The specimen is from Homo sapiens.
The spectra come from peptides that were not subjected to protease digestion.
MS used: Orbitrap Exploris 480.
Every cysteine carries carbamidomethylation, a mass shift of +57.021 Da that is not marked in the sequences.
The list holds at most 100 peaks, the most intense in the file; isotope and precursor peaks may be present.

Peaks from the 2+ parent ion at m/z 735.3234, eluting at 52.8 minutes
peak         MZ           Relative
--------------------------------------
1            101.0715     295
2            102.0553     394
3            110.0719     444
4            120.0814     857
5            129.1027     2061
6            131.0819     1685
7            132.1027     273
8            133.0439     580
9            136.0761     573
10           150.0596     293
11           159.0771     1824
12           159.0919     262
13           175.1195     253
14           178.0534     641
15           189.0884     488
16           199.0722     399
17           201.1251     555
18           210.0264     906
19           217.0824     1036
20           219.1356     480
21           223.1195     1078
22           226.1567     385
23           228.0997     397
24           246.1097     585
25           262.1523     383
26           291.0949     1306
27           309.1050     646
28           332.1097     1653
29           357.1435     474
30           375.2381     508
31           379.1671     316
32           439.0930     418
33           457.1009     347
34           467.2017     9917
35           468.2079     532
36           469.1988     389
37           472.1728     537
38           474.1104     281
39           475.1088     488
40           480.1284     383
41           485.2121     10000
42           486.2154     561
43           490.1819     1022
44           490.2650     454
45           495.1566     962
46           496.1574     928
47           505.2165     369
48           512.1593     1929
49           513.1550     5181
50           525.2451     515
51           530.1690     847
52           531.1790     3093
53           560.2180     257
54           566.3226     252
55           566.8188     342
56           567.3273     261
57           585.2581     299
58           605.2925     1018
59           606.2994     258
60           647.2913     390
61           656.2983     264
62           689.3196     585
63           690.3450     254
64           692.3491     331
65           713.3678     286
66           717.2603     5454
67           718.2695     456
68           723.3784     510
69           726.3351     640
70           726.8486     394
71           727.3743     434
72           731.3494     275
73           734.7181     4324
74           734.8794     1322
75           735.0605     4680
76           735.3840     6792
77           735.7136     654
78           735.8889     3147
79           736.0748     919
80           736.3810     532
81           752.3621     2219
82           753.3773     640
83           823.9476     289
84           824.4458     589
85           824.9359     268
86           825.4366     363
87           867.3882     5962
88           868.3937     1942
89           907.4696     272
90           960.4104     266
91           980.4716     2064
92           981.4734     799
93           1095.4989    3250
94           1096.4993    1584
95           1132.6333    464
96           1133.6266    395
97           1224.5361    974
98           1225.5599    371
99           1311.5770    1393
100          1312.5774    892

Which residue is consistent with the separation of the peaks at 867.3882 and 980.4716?
Difference 113.0834, in line with leucine or isoleucine (L/I) (residue mass 113.0841).

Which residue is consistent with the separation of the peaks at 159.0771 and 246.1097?
Delta = 87.0326; match: serine (S) (residue mass 87.0320).

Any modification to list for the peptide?
Modifications to report: none.

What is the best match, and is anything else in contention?
SASEDIDFDDLSR (99%)

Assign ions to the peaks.
175.1195 -> y1 | 262.1523 -> y2 | 375.2381 -> y3 | 490.2650 -> y4 | 605.2925 -> y5 | 752.3621 -> y6 | 867.3882 -> y7 | 980.4716 -> y8 | 1095.4989 -> y9 | 1224.5361 -> y10 | 1311.5770 -> y11 | 656.2983 -> y11++ | 159.0771 -> b2 | 246.1097 -> b3 | 490.1819 -> b5 | 647.2913 -> y11-H2O++ | 228.0997 -> b3-H2O | 357.1435 -> b4-H2O | 472.1728 -> b5-H2O | 585.2581 -> b6-H2O | 131.0819 -> a2 | 332.1097 -> internal-SED | 102.0553 -> immonium E | 120.0814 -> immonium F | 606.2994 -> y5 iso1 | 868.3937 -> y7 iso1 | 981.4734 -> y8 iso1 | 1096.4993 -> y9 iso1 | 1312.5774 -> y11 iso1

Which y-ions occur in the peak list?
y1, y2, y3, y4, y5, y6, y7, y8, y9, y10 and y11.

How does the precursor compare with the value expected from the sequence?
The computed m/z is 735.3232; the error is therefore +0.3 ppm.

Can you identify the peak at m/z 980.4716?
m/z 980.4716: y8, the last 8 residues (IDFDDLSR), charge 1+.